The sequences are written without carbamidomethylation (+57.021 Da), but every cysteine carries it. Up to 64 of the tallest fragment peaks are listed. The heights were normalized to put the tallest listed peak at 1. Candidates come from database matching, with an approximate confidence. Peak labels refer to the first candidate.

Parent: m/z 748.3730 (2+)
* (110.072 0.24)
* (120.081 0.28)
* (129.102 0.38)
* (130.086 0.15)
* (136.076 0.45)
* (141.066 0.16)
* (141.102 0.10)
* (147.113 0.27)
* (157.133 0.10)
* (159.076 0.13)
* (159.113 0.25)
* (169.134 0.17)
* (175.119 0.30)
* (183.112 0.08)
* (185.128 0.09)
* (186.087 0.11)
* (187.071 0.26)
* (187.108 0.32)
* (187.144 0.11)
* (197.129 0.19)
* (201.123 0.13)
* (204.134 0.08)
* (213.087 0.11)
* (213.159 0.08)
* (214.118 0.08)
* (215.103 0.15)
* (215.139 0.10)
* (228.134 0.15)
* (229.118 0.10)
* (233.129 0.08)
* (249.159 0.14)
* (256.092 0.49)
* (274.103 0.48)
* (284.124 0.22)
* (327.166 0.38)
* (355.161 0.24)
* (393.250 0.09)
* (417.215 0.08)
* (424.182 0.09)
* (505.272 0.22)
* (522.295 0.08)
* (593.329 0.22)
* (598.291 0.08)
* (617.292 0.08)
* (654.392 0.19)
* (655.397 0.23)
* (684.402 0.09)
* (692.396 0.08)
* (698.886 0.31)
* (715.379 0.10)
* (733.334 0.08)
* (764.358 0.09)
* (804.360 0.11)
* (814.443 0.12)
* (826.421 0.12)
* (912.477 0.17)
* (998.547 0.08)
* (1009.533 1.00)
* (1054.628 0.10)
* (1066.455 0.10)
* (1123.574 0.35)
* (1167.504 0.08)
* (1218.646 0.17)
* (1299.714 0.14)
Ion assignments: F immonium (120.081), y(1)-H2O (129.102), y(1)-NH3 (130.086), Y immonium (136.076), y(1) (147.113), a(2) (159.076), internal SV-CO (159.113), b(2) (187.071), internal SV (187.108), internal VN (214.118), internal GVA (228.134), b(3)-H2O (256.092), b(3) (274.103), b(4)-H2O (355.161), y(3) (393.250), internal PYGV (417.215), y(9)++ (505.272), y(4) (522.295), y(5) (593.329), internal PYGVAE (617.292), y(6) (692.396), b(8) (804.360), y(8) (912.477), y(9) (1009.533), y(10) (1123.574)
Assignment: ADSVNPYGVAEFVK
Posterior probability: 99%
Other possibilities: none close
Modified residues: none
Chemical formula: C68H102N16O22
Theoretical neutral mass: 1494.7355 Da
Backbone bonds with an ion: 10 of 13
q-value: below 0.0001
Protein match: Beta-lactamase (MXAN_2364, Q1D9T9)
Location: 129-142
Protein's organism: Myxococcus xanthus
Measured neutral mass: 1494.731 Da

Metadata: The sample was sourced from Myxococcus xanthus DK 1622. Sample details: strain: DK1622 derivative. The enzyme used for digestion was trypsin. MS instrument: Q Exactive.